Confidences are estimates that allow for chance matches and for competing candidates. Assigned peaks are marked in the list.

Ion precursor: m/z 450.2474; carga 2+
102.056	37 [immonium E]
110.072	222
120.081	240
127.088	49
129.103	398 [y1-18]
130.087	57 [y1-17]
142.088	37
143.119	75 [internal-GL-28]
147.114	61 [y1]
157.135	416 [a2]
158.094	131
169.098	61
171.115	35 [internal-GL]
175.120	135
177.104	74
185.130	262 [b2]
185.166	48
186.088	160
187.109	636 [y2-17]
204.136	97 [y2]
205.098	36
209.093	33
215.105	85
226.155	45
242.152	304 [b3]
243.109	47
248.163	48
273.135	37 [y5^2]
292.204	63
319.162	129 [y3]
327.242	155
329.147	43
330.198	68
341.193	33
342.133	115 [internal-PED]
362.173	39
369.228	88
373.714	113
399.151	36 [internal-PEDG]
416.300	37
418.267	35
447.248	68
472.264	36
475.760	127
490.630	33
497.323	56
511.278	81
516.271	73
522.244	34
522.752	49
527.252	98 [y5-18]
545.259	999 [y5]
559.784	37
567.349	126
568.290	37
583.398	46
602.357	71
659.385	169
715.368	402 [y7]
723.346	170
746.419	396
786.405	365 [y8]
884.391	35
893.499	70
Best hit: LAGLPEDGK 99%
Modified residues: none | Formula: C39H66N10O14 | Calculated mass: 898.4760 Da | Mass error: +4.7 ppm | Measured neutral mass: 898.480 Da | Residues whose order the peaks leave open: P5-E6
Probable co-eluting peptide: DVNAGFSGGEIKR, 3+, precursor 450.57. Ions: y1 175.120, b2 215.105, b3 329.147, y3 416.300, y6 659.385, y7 746.419

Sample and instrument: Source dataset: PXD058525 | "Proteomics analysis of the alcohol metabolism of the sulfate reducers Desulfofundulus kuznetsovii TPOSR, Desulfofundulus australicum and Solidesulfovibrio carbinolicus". Conditions of this sample: material: cells; genotype: wild type; treatment: electron donor: ethanol; dose: 20 mM; medium: sulfate basal medium with cobalt and vitamin B12; time: mid-exponential phase. Digestion protease: trypsin. MS2 spectra: HCD, acquired on Orbitrap Exploris 480.